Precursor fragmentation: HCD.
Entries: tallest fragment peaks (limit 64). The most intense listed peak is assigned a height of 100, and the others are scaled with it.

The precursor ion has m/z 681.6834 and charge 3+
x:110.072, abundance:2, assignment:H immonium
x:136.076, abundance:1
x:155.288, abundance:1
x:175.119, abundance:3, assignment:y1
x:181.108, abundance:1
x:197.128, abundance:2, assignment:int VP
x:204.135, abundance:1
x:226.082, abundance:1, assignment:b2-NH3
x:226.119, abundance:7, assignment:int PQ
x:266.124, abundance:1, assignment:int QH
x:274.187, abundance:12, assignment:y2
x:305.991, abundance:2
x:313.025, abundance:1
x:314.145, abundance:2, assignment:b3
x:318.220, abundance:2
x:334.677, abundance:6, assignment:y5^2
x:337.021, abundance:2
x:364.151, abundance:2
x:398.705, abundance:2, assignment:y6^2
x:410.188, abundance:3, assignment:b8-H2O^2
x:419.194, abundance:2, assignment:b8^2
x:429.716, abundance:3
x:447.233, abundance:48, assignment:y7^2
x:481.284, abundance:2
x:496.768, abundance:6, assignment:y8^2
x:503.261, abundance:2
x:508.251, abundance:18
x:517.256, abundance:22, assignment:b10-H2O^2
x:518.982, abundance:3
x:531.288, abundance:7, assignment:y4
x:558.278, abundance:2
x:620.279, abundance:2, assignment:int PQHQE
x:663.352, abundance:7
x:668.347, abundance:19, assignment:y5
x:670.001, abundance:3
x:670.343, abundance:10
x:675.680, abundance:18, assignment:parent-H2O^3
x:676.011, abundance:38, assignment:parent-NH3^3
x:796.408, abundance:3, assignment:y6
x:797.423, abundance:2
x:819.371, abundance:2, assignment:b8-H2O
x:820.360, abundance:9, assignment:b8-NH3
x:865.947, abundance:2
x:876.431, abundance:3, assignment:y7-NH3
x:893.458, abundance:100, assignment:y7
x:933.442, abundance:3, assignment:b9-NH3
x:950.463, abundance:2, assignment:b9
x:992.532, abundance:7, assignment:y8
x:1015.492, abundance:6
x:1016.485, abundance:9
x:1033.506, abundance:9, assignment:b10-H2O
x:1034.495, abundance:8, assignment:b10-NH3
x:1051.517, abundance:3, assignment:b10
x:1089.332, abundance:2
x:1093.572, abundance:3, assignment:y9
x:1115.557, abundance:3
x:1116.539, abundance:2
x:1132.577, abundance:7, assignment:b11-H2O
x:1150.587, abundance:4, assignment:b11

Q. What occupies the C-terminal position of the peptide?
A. Arginine, R.

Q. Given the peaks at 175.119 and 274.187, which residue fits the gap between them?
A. The observed gap, 99.068, agrees with the residue mass of valine (V), 99.068.

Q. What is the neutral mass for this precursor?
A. That works out to 2042.028 Da: (m/z − 1.00728) × 3.

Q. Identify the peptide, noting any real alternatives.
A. QNAHTGLDLTVPQHQEVR
Conf.: 99%

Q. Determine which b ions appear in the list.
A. b3, b8, b9, b10 and b11.